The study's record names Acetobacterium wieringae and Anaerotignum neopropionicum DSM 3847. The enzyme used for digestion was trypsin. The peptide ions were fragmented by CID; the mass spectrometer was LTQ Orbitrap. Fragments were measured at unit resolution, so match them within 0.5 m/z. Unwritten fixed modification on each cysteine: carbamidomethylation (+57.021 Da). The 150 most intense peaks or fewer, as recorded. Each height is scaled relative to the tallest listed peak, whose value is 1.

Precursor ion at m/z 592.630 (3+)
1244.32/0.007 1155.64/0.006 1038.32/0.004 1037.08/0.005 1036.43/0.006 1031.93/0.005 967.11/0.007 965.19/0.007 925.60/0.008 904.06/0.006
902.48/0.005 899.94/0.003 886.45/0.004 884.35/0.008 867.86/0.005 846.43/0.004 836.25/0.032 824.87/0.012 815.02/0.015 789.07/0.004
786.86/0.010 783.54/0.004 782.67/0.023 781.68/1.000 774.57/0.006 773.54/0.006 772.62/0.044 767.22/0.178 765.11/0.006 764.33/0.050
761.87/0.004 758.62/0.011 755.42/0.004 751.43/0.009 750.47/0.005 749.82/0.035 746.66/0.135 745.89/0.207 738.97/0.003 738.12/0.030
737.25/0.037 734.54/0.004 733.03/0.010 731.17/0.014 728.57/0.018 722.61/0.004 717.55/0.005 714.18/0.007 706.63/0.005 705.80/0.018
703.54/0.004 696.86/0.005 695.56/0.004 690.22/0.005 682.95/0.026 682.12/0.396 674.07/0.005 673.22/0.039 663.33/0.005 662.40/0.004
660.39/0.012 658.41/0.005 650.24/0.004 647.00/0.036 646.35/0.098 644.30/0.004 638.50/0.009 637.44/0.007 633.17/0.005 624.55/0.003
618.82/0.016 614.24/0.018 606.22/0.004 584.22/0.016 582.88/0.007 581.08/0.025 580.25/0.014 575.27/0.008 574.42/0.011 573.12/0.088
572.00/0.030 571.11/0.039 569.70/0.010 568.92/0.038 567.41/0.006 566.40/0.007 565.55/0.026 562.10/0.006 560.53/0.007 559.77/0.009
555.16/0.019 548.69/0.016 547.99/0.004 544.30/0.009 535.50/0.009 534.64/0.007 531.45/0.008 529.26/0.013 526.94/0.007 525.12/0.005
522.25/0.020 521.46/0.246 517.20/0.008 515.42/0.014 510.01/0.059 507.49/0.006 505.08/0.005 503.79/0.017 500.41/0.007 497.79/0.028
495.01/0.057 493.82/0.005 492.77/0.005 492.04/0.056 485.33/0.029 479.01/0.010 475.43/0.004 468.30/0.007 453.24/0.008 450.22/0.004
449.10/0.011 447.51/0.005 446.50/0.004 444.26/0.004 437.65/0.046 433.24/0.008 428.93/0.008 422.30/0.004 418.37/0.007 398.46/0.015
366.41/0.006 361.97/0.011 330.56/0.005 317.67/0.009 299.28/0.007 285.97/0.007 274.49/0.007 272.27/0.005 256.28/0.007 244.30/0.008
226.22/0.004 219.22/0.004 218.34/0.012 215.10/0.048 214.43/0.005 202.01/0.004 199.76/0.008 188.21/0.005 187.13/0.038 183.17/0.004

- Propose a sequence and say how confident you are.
    DVAQAM(ox)GVDTSRREPK (prob. 0.99)

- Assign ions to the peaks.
  - 215.10: b2+
- 485.33: b5+
- 495.01: y8++
- 497.79: y13+++
- 521.46: y14+++
- 573.12: y10++
- 646.35: y11++
- 682.12: y12++
- 745.89: y13++
- 767.22: b14++
- 781.68: y14++

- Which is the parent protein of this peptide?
  Alcohol dehydrogenase 2 (adhB_2, A0A1F2PGG9, Acetobacterium wieringae), residues 301 to 316; the same sequence is also encoded elsewhere (other genes: 1).

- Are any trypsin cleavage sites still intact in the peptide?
  2, on the C-terminal side of R12 and R13.

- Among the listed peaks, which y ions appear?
  y8, y10, y11, y12, y13 and y14.

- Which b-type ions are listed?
  b2, b5 and b14.